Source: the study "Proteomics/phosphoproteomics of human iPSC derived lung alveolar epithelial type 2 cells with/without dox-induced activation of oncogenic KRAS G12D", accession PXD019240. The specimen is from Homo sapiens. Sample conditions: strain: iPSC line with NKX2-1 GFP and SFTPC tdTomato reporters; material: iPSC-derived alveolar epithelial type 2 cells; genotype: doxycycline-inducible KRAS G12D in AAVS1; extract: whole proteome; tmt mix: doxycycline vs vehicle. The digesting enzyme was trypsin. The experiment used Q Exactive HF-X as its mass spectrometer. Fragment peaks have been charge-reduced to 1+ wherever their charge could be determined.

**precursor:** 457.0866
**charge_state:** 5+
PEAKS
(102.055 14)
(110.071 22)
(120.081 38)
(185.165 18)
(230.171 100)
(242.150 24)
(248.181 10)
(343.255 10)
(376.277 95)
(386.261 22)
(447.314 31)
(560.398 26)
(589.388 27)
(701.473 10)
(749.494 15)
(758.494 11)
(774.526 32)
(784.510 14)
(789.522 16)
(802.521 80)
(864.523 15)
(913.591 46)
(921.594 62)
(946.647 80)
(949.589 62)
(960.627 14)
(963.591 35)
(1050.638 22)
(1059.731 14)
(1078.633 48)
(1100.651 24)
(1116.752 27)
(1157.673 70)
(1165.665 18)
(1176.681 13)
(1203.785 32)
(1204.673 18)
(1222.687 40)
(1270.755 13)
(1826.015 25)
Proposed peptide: [TMT6plex]-GK[TMT6plex]GTFESGLK[TMT6plex]GGVK[TMT6plex] (confidence 0.99)
Elemental formula: C92[13C]16H181N21[15N]4O27 | Protein: Succinate--CoA ligase [ADP-forming] subunit beta, mitochondrial (SUCLA2, Q9P2R7) | Organism: Homo sapiens
Assigned peaks:
102.055	imm(E)
120.081	imm(F)
230.171	whole tag
376.277	y_1
589.388	y_4
701.473	b_3
774.526	a_4
784.510	b_4-H2O
802.521	b_4
921.594	a_5
946.647	y_5
949.589	b_5
1050.638	a_6
1059.731	y_6
1078.633	b_6
1116.752	y_7
1165.665	b_7
1203.785	y_8
1204.673	b_8-H2O
1222.687	b_8